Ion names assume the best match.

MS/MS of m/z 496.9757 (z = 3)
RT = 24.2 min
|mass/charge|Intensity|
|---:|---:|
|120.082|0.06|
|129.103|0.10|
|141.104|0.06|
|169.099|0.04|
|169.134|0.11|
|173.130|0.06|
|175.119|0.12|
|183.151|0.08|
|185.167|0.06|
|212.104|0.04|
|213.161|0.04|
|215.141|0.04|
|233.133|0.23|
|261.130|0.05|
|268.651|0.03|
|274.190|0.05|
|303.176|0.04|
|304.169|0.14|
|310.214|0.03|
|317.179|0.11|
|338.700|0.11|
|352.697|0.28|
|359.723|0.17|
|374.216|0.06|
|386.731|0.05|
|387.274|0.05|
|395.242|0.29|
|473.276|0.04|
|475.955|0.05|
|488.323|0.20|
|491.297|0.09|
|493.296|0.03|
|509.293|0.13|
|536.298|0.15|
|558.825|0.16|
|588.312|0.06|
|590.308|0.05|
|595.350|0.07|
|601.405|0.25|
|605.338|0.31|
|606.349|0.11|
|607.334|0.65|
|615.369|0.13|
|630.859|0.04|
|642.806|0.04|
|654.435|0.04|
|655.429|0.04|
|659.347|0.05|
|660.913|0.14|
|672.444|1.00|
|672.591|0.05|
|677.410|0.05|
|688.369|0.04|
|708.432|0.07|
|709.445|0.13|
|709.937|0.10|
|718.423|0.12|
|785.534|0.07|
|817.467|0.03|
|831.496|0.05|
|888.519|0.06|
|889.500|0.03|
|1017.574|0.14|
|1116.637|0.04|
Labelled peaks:
- 141.104: a2
- 169.099: b2
- 175.119: y1
- 185.167: int LV-CO
- 212.104: int PN
- 213.161: int LV
- 215.141: int LT
- 274.190: y2
- 304.169: b6++
- 352.697: b7++
- 387.274: y3
- 488.323: y4
- 491.297: p-NH3+++
- 493.296: b5
- 536.298: int PARPN
- 590.308: b6-NH3
- 601.405: y5
- 607.334: b6
- 654.435: y6-H2O
- 655.429: y6-NH3
- 660.913: y12++
- 672.444: y6
- 709.445: y13++
- 785.534: y7
- 817.467: b8
- 888.519: b9
Peptide matches:
- APARPNPIALTLVR | very high
Chemical formula: C67H117N21O17; Calculated monoisotopic mass: 1487.8936 Da; Mass error: +7.8 ppm; Bond coverage: 11 of 13; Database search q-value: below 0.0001; Protein match: FmdE, Molybdenum formylmethanofuran dehydrogenase operon (DEACI_0589, A0A8S0VVQ2); Species: Acididesulfobacillus acetoxydans; Measured neutral mass: 1487.905 Da; Order not shown by the fragments: A3-P5

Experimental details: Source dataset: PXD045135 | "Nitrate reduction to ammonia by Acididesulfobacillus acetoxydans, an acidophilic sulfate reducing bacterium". Biological source: Acididesulfobacillus acetoxydans. Recorded for this sample: strain: DSM 29876; material: cells; medium: anoxic basal medium with glycerol and yeast extract; time: mid-exponential phase; treatment: nitrate as electron acceptor (20 mM nitrate). Digestion: trypsin. Spectra were recorded on Orbitrap Exploris 480 using HCD fragmentation.